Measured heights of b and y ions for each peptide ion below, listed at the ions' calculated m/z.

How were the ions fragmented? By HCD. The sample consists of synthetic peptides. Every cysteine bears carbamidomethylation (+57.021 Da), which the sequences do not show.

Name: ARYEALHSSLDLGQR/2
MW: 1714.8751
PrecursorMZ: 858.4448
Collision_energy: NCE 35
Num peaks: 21
175.12 233 y1
228.15 100 b2
360.20 67 y3
421.22 67 b7^2+
464.74 33 b8^2+
473.28 999 y4
506.76 33 y9^2+
508.25 33 b9^2+
520.25 133 b4
588.31 33 y5
591.29 67 b5
622.31 233 b11^2+
704.37 100 b6
788.43 67 y7
841.43 133 b7
875.46 200 y8
1012.52 166 y9
1125.60 67 y10
1196.64 100 y11
1243.61 433 b11
1488.74 67 y13

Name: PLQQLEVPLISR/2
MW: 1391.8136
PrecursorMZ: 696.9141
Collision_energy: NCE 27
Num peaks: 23
175.12 40 y1
211.14 260 b2
262.15 150 y2
339.20 559 b3
375.24 50 y3
467.26 360 b4
488.32 20 y4
527.82 10 y9^2+
580.35 320 b5
585.37 999 y5
591.85 260 y10^2+
648.39 60 y11^2+
684.44 440 y6
709.39 220 b6
808.46 250 b7
813.48 959 y7
926.57 659 y8
1018.59 30 b9
1054.63 659 y9
1131.68 40 b10
1182.68 290 y10
1218.71 10 b11
1295.77 60 y11

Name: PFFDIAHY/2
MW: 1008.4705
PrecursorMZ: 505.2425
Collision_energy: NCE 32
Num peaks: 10
245.13 569 b2
319.14 999 y2
390.18 390 y3
392.20 130 b3
503.26 180 y4
507.22 290 b4
618.29 240 y5
620.31 180 b5
765.36 569 y6
912.43 619 y7

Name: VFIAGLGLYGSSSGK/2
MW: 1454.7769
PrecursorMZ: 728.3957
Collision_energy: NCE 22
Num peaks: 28
147.11 10 y1
204.13 40 y2
247.14 649 b2
291.17 50 y3
360.23 420 b3
378.20 60 y4
431.27 260 b4
465.23 60 y5
488.29 220 b5
513.27 10 y11^2+
522.25 230 y6
548.79 40 y12^2+
601.37 360 b6
605.33 480 y13^2+
658.39 120 b7
678.86 100 y14^2+
685.32 360 y7
771.48 140 b8
798.40 180 y8
855.42 999 y9
934.54 80 b9
968.50 210 y10
991.56 30 b10
1025.53 799 y11
1078.59 30 b11
1096.56 689 y12
1209.65 340 y13
1356.72 20 y14

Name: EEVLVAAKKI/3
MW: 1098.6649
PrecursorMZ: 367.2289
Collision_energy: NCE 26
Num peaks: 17
132.10 70 y1
230.17 40 y4^2+
259.09 50 b2
260.20 210 y2
265.69 440 y5^2+
315.22 579 y6^2+
358.16 60 b3
371.76 779 y7^2+
388.29 100 y3
421.30 480 y8^2+
459.33 260 y4
471.24 30 b4
484.79 40 b9^2+
485.82 60 y9^2+
530.37 999 y5
629.43 719 y6
742.52 100 y7

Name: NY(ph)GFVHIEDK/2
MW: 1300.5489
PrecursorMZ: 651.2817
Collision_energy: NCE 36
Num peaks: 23
147.11 480 y1
262.14 889 y2
321.17 50 y5^2+
358.08 789 b2
370.70 40 y6^2+
391.18 430 y3
399.65 40 b6^2+
415.10 470 b3
444.23 30 y7^2+
472.75 70 y8^2+
504.27 629 y4
562.17 270 b4
594.26 180 y9^2+
641.33 999 y5
661.24 80 b5
740.39 340 y6
798.30 200 b6
887.46 120 y7
911.38 70 b7
944.48 519 y8
1040.42 50 b8
1155.45 40 b9
1187.51 100 y9

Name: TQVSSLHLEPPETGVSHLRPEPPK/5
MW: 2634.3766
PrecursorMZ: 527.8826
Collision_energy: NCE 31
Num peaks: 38
147.11 230 y1
171.11 90 y3^2+
230.11 999 b2
244.17 160 y2
329.18 170 b3
341.22 729 y3
354.20 70 y9^3+
387.22 30 y10^3+
406.23 60 y11^3+
418.75 40 y7^2+
433.74 40 b8^2+
439.91 160 y12^3+
498.26 220 b9^2+
503.25 50 b5
515.28 140 y14^3+
530.80 569 y9^2+
546.79 260 b10^2+
547.63 549 y15^3+
567.31 100 y5
580.33 250 y10^2+
595.31 120 b11^2+
608.84 709 y11^2+
628.34 50 y17^3+
659.37 919 y12^2+
674.03 90 y18^3+
690.36 30 b19^3+
723.41 100 y6
723.89 290 y13^2+
769.74 200 y21^3+
772.41 410 y14^2+
820.94 340 y15^2+
836.50 60 y7
885.46 70 y16^2+
942.00 40 y17^2+
973.56 30 y8
995.52 120 b9
1060.59 60 y9
1203.64 30 y22^2+